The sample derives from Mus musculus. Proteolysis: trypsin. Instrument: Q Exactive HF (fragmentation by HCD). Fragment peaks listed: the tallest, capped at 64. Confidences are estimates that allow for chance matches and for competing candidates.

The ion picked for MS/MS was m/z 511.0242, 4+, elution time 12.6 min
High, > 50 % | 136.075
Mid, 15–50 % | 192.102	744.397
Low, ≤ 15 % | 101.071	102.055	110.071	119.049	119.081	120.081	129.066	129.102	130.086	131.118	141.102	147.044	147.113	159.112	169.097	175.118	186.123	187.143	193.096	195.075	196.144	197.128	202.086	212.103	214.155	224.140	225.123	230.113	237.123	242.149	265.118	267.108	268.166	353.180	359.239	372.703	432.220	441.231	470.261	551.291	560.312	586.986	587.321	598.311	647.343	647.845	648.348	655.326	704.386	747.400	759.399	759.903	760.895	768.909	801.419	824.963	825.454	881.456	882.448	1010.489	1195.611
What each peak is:
175.118 → y1
432.220 → y3
560.312 → y4
647.343 → y5
744.397 → y6
372.703 → y6 2+
881.456 → y7
441.231 → y7 2+
1010.489 → y8
1195.611 → y9
598.311 → y9 2+
647.845 → y10 2+
704.386 → y11 2+
824.963 → y13 2+
470.261 → y15 4+
265.118 → b2
747.400 → b6
759.903 → y12-NH3 2+
237.123 → a2
212.103 → TQ-H2O internal
214.155 → QL-CO internal
230.113 → TQ internal
242.149 → QL internal
267.108 → EH internal
551.291 → VK[+57.0215]EH internal
101.071 → imm(Q)
102.055 → imm(E)
110.071 → imm(H)
136.075 → imm(Y)
648.348 → y10 2+ M+1
Candidate: YTQLQLVK[+57.0215]EHPSKQER - 80% / YTQLQLVKE[+57.0215]HPSKQER - 10%
The fragments leave the site open.
Protein: NACHT, LRR and PYD domains-containing protein 3 (Nlrp3, Q8R4B8) | Protein positions: 164-179 | Species: Mus musculus | Measured neutral mass: 2040.068 Da